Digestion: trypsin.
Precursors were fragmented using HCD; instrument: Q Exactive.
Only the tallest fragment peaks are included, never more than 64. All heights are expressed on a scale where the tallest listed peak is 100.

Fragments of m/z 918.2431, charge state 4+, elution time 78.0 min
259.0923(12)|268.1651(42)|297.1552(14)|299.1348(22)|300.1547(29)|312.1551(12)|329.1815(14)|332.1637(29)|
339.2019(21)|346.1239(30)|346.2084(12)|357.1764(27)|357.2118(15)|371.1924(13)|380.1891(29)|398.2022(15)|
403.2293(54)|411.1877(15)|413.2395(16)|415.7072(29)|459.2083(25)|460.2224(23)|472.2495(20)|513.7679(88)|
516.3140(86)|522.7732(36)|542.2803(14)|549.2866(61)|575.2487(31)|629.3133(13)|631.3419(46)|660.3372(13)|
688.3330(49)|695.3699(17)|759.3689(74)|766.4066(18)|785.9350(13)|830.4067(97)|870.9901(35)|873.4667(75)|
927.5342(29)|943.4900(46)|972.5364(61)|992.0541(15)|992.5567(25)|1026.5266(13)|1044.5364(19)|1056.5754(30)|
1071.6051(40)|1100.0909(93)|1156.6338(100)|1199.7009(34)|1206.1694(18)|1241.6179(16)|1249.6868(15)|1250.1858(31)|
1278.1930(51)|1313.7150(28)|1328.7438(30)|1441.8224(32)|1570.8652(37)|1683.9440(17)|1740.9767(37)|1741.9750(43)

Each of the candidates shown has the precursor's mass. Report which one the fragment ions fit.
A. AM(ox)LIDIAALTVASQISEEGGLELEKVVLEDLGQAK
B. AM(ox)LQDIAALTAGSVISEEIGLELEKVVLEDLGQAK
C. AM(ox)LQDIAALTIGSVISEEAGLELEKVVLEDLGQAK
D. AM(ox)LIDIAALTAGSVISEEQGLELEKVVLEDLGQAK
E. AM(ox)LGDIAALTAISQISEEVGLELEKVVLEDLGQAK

Candidate B. Number of matched b and y ions: 16 for A, 32 for B, 24 for C, 16 for D and 20 for E.

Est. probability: 0.99
Annotation:
259.0923  EE internal
268.1651  b3-CH4SO
300.1547  DIA internal
329.1815  y3-NH3
332.1637  b3
339.2019  EKV-H2O internal
346.1239  SEE internal
346.2084  y3
357.1764  LQD internal
357.2118  EKV internal
371.1924  DIAA internal
403.2293  y4
413.2395  EIGL internal
459.2083  ISEE internal
460.2224  b4
516.3140  y5
575.2487  b5
631.3419  y6
660.3372  a6
688.3330  b6
695.3699  b7-CH4SO
759.3689  b7
766.4066  b8-CH4SO
785.9350  y14²⁺
830.4067  b8
870.9901  y16²⁺
873.4667  y8
927.5342  y17²⁺
943.4900  b9
972.5364  y9
992.0541  y18²⁺
992.5567  y18²⁺ iso1
1026.5266  b10-H2O
1044.5364  b10
1056.5754  y19²⁺
1071.6051  y10
1100.0909  y20²⁺
1156.6338  y21²⁺
1199.7009  y11
1206.1694  y22²⁺
1241.6179  b13-H2O
1249.6868  y23²⁺
1250.1858  y23²⁺ iso1
1278.1930  y24²⁺
1313.7150  y25²⁺
1328.7438  y12
1441.8224  y13
1570.8652  y14
1683.9440  y15
1740.9767  y16
1741.9750  y16 iso1